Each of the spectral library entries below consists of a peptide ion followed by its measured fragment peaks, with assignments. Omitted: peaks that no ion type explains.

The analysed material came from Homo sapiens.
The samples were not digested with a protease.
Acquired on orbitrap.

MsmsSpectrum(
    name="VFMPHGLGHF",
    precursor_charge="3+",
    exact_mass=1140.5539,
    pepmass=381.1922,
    peakList=[(86.097, 29, "imm(L/I)"), (104.053, 8, "imm(M)"), (110.072, 28, "imm(H)"), (120.081, 100, "imm(F)"), (166.086, 12, "y1"), (195.087, 5, "internal HG"), (207.124, 4, "internal PH-CO"), (219.149, 20, "a2"), (235.118, 16, "internal PH"), (247.143, 3, "b2"), (279.117, 3, "internal FM"), (303.146, 8, "y2"), (360.167, 6, "y3"), (365.191, 12, "internal HGLG"), (462.245, 7, "internal PHGLG"), (473.250, 5, "y4"), (530.274, 34, "y5"), (599.307, 20, "internal PHGLGH"), (667.328, 83, "y6"), (764.382, 71, "y7")]
)
Match confidence: secure

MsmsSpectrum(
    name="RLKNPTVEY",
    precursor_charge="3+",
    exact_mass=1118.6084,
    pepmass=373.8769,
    peakList=[(84.045, 14, "imm(E-H2O)"), (84.081, 10, "imm(K-NH3)"), (86.097, 18, "imm(L/I)"), (102.055, 12, "imm(E)"), (136.076, 100, "imm(Y)"), (171.113, 6, "internal PT-CO"), (181.097, 12, "internal PT-H2O"), (182.081, 54, "y1"), (199.108, 5, "internal PT"), (293.113, 11, "y2-H2O"), (347.211, 5, "b6-NH3^2+"), (355.720, 9, "b6^2+"), (398.285, 5, "b3"), (512.330, 15, "b4"), (692.414, 20, "b6-H2O"), (791.489, 15, "b7-H2O"), (809.493, 15, "b7")]
)
Match confidence: secure

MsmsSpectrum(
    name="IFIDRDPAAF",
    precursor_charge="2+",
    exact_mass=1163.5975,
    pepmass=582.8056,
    peakList=[(86.097, 84, "imm(L/I)"), (120.081, 100, "imm(F)"), (166.086, 44, "y1"), (233.165, 44, "a2"), (237.123, 14, "y2"), (261.159, 15, "b2"), (760.396, 15, "b6"), (791.367, 13, "y7"), (886.431, 9, "y8-H2O"), (900.493, 9, "a8"), (904.451, 57, "y8"), (928.485, 19, "b8"), (971.524, 9, "a9"), (999.525, 8, "b9"), (1051.512, 16, "y9")]
)
Match confidence: secure

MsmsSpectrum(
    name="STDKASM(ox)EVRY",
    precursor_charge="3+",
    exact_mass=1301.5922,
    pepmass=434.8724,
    peakList=[(136.076, 94, "imm(Y)"), (161.092, 53, "a2"), (182.082, 54, "y1"), (189.087, 28, "b2"), (338.182, 20, "y2"), (437.252, 50, "y3"), (566.293, 46, "y4"), (736.363, 72, "y6-CH4SO"), (800.360, 52, "y6"), (807.397, 100, "y7-CH4SO"), (871.394, 73, "y7"), (999.487, 42, "y8"), (1114.523, 75, "y9")]
)
Match confidence: secure

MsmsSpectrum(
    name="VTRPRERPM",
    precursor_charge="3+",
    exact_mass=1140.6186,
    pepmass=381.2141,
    peakList=[(104.053, 4, "imm(M)"), (112.087, 2, "imm(R-NH3)"), (247.109, 3, "y2"), (448.261, 3, "b7^2+"), (462.745, 3, "y7-NH3^2+"), (768.384, 2, "y6-NH3"), (785.401, 4, "y6"), (878.490, 8, "b7-NH3"), (992.570, 3, "b8"), (1025.529, 47, "y8-NH3"), (1042.551, 5, "y8"), (1141.625, 100, "precursor")]
)
Match confidence: secure